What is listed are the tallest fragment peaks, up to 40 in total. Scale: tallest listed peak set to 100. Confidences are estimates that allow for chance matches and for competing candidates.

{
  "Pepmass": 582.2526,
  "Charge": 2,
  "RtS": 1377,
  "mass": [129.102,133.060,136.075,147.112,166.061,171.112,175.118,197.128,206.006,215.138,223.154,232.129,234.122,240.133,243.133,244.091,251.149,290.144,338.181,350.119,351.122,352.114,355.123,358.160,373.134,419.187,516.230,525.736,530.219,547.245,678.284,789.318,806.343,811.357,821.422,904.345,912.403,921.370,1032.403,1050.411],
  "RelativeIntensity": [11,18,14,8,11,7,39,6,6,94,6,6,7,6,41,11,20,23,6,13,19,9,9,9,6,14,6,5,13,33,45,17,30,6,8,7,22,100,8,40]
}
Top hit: LEDQMQEDR
P(correct): 99%
Also possible: none found
Modifications: none | Chemical formula: C45H74N14O20S | Mass error: -1.5 ppm | Matched intensity: 71% | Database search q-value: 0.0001 | Source protein: Caveolae-associated protein 2 (Cavin2, Q63918) | Location: 315-323 | Precursor neutral mass: 1162.491 Da | Residues whose order the peaks leave open: none
Peak labels: 921.370 (y7), 215.138 (a2), 678.284 (y5), 243.133 (b2), 1050.411 (y8), 175.118 (y1), 547.245 (y4), 806.343 (y6), 290.144 (y2), 789.318 (y6-NH3), 419.187 (y3), 530.219 (y4-NH3), 244.091 (int(DQ)), 358.160 (b3), 355.123 (int(EDQ-H2O)), 1032.403 (y8-H2O), 904.345 (y7-NH3), 373.134 (int(EDQ))

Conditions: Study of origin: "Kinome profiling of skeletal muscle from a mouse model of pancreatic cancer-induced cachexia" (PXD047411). The sample derives from Mus musculus. The study examines how pancreatic cancer-induced cachexia changes the active kinome of skeletal muscle. Mice received orthotopic pancreatic cancer cells or a sham surgery. Quadriceps muscle was collected when tumour-bearing mice showed cachexia and was profiled by kinase inhibitor bead enrichment and LC-MS/MS. Recorded for this sample: strain: C57BL/6J; material: quadriceps muscle; extract: multiplexed kinase inhibitor bead enrichment. Peptides were generated by digestion with trypsin. MS/MS on Q Exactive HF, fragmentation by HCD.